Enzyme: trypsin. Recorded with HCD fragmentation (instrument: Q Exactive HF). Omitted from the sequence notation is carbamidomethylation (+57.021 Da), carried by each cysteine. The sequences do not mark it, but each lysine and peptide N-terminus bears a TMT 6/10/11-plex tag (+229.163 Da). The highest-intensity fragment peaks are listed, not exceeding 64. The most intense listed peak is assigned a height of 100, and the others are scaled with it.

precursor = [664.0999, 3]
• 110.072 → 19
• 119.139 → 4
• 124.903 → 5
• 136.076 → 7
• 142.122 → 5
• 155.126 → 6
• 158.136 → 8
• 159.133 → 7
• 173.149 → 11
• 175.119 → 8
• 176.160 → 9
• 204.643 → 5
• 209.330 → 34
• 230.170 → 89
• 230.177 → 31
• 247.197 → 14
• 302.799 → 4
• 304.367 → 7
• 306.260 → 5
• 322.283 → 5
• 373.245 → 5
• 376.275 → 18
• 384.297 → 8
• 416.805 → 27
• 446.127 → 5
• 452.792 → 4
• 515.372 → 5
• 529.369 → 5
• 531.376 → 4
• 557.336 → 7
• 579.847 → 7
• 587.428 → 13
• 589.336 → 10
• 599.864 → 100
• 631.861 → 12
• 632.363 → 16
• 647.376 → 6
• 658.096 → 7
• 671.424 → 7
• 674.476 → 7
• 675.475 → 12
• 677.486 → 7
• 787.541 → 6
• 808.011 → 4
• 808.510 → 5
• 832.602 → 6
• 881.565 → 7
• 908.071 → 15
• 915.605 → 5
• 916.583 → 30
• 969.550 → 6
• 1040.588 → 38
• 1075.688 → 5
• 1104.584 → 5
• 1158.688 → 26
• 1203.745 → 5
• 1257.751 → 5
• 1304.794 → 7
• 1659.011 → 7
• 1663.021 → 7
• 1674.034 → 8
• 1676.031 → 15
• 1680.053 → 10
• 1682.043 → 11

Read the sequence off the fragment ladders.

The precursor ion (m/z 664.0999, charge 3+) has a neutral mass of 1989.278 Da.

Stepping through the y ions from the C-terminus, beginning from water plus a proton (19.018):
y1 376.275: +357.257 = K(+229.16)
y3 832.602: +456.327 = a gap (could be K(+229.16) + V, in either order)
y5 1075.688: +243.086 = a gap (could be D + Q, or E + N, or G + W, in either order)
y6 1203.745: +128.057 = Q
y7 1304.794: +101.049 = T
Step from the last y ion to MH+: 685.49 = a gap (could be K(+229.16) + V, after taking off the terminal +229.16, in either order)

The b-ion series, read from the N-terminus, with a start of 1.007 (one proton):
b1 587.428: +586.421 = K(+229.16) with the terminal +229.16
b3 787.541: +200.113 = a gap (could be L/I + S, or T + V, in either order)
b4 915.605: +128.064 = Q
b6 1158.688: +243.083 = a gap (could be D + Q, or E + N, or G + W, in either order)
b7 1257.751: +99.063 = V
Last b ion to whole peptide (MH+, less water): 714.52 = tentatively K(+229.16) + K(+229.16)

Given the precursor mass, the b ion at 587.428 and the y ion at 1304.794 break bonds that are 99.07 apart: V
Given the precursor mass, the b ion at 1257.751 and the y ion at 376.275 break bonds that are 357.27 apart: K(+229.16)

Result: KVTQ<gap 243.083>VKK, incomplete where a mass is shown.

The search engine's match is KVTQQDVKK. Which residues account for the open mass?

- QD: calculated 243.086, observed 243.083
Calculated mass 1989.276 Da; observed 1989.278 Da.

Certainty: 99%
Peak identities: cleaved tag 230.17, y1 376.28, y3(2+) 416.81, b6(2+) 579.85, b1 587.43, parent-H2O(3+) 658.10, b3 787.54, b8(2+) 808.01, b8(2+) M+1 808.51, y3 832.60, b4 915.61, y5 1075.69, b6 1158.69, y6 1203.75, b7 1257.75, y7 1304.79